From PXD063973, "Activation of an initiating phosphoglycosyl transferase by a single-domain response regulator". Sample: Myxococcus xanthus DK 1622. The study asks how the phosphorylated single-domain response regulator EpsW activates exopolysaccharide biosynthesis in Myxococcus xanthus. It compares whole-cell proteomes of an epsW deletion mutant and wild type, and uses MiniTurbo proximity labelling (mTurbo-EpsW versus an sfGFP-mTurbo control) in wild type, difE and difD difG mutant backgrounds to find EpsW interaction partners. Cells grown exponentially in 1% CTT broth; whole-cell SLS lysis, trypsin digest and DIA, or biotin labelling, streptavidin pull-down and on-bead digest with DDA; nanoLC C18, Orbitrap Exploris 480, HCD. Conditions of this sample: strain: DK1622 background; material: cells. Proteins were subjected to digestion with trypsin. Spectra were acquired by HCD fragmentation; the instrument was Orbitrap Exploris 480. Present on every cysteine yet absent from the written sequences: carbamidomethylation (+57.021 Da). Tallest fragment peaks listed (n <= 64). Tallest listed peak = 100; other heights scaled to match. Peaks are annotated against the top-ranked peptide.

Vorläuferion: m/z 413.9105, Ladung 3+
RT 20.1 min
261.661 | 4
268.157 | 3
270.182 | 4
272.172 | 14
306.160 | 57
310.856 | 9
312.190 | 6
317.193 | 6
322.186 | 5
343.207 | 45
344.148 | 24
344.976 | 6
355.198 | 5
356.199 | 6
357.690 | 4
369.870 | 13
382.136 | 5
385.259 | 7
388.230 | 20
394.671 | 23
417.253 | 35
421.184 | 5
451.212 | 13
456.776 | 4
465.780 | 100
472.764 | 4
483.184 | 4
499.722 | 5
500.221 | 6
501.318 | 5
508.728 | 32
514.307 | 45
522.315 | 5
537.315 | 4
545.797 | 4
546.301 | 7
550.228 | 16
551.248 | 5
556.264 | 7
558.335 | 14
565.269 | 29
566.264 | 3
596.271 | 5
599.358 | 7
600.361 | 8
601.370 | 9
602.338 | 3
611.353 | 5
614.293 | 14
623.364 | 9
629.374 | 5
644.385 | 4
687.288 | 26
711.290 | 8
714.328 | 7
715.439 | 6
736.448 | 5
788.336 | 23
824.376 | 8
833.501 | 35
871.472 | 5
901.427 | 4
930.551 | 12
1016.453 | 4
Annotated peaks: 317.193 y3 +AAR | 388.230 y4 +A | 501.318 y5 +L | 558.335 y6 +G | 629.374 y7 +A | 871.472 y11 | 270.182 b3 +VAV | 611.353 b8
Shortlist:
* VAVVGGGAAGLAAAR	good
Formula: C53H94N18O16 | Precursor mass error: +0.1 ppm | Backbone bonds with an ion: 7 of 14 | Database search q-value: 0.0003 | Source protein: Pyridine nucleotide-disulphide oxidoreductase (MXAN_3962, Q1D5D1) | Position in protein: 178-192 | Protein's organism: Myxococcus xanthus | Observed mass: 1238.710 Da | Stretches of unproven order: V1-V3, G5-A8, A13-R15
Likely interfering peptide: ILDLTHEDMR, 3+, precursor 414.88. Ions: 306.160 y2 | 421.184 y3 | 550.228 y4 | 687.288 y5 | 788.336 y6 | 1016.453 y8